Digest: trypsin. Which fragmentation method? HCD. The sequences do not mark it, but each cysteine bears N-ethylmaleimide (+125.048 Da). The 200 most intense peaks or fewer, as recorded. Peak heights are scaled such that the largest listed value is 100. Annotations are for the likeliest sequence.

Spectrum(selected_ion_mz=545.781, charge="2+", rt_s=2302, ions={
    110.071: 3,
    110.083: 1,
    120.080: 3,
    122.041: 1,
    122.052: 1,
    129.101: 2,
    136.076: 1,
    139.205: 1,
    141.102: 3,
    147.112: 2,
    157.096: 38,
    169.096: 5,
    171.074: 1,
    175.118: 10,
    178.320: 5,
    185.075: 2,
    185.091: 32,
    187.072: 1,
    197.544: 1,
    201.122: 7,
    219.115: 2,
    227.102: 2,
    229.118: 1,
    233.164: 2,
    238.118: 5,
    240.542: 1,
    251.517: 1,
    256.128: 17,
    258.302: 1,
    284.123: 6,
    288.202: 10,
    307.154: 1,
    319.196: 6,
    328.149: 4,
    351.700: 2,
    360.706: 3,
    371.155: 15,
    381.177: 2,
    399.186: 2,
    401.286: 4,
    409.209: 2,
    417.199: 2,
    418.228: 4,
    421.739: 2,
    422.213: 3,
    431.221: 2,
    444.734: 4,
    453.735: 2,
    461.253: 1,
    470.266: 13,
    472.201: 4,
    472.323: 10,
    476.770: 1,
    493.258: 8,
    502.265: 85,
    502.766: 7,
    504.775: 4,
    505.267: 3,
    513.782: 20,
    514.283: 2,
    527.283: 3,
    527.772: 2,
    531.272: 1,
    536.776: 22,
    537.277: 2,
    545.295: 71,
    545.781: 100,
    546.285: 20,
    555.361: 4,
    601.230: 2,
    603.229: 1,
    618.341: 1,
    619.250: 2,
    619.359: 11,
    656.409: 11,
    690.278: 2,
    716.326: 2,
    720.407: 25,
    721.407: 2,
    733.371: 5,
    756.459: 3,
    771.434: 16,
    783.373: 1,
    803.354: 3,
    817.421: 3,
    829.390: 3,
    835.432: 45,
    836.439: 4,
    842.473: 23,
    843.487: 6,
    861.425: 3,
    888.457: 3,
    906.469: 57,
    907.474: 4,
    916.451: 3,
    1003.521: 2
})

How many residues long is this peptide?
10 residues in total.

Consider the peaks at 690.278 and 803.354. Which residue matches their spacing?
A gap of 113.076 fits leucine or isoleucine (L/I), residue mass 113.084.

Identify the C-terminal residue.
R, arginine.

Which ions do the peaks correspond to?
ion	m/z
y1	175.118
y2	288.202
y3	401.286
y4	472.323
y5	619.359
y6	720.407
y6++	360.706
y7	835.432
y8	906.469
y8++	453.735
y9	1003.521
y9++	502.265
b2	185.091
b3	256.128
b4	371.155
b5	472.201
b7	690.278
b8	803.354
b9	916.451
y5-CH4SO	555.361
y6-CH4SO	656.409
y6-H2O++	351.700
y7-CH4SO	771.434
y7-H2O	817.421
y7-H2O++	409.209
y8-CH4SO	842.473
y8-H2O	888.457
y8-CH4SO++	421.739
y8-H2O++	444.734
y9-CH4SO++	470.266
y9-H2O++	493.258
b3-H2O	238.118
b6-H2O	601.230
a2	157.096
precursor-CH4SO++	513.782
precursor-H2O++	536.776
precursor++	545.781
internal PA-CO	141.102
internal PA	169.096
internal AD	187.072
internal PAD	284.123
y9++ iso1	502.766
precursor-CH4SO++ iso1	514.283
precursor-H2O++ iso1	537.277
precursor++ iso1	546.285
y6 iso1	721.407
y7 iso1	836.439
y8 iso1	907.474

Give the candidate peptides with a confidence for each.
SPADTM(+15.99)AILR
Reliability: confident, 99%

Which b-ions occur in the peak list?
b2, b3, b4, b5, b7, b8 and b9.

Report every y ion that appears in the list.
y1, y2, y3, y4, y5, y6, y7, y8 and y9.

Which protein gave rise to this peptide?
Phosphomannomutase (RHTO0S_01e17150g, A0A061ANC2, Rhodotorula toruloides), residues 246 to 255 (other genes whose proteins hold it: 2).

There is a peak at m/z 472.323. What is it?
The peak at m/z 472.323 is y4: the last 4 residues (AILR), charge 1+.